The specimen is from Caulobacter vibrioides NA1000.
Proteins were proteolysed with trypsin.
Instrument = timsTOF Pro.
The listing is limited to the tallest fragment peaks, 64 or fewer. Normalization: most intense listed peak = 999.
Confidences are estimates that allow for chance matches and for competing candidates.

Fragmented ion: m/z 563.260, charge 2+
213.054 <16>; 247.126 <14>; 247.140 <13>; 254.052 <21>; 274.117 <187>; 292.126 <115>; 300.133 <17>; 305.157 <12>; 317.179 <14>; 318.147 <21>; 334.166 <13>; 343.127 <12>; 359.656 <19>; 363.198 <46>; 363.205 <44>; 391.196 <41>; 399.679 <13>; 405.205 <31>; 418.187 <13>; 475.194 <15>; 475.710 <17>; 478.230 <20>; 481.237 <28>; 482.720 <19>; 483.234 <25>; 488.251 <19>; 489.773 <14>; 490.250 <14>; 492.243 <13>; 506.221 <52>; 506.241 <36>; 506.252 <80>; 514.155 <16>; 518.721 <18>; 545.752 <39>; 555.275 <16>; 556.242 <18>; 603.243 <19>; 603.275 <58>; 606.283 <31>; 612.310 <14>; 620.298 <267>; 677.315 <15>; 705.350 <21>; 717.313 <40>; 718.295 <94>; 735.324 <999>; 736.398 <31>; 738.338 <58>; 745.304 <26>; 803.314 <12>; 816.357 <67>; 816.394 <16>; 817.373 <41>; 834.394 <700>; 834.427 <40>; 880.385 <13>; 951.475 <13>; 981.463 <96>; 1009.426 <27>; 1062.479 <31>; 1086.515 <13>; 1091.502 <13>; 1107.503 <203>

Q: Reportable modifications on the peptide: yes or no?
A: No, none to report.

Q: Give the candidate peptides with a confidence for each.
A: GSFVDNTTRE
Estimated confidence: very strong
Close rivals: none close

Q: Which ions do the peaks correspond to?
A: 405.205: y3; 506.252: y4; 620.298: y5; 735.324: y6; 834.394: y7; 981.463: y8; 292.126: b3; 391.196: b4; 506.221: b5; 488.251: y4-H2O; 603.275: y5-NH3; 717.313: y6-H2O; 718.295: y6-NH3; 359.656: y6-NH3++; 816.394: y7-H2O; 817.373: y7-NH3; 482.720: y8-NH3++; 274.117: b3-H2O; 603.243: b6-NH3; 363.198: a4; 478.230: a5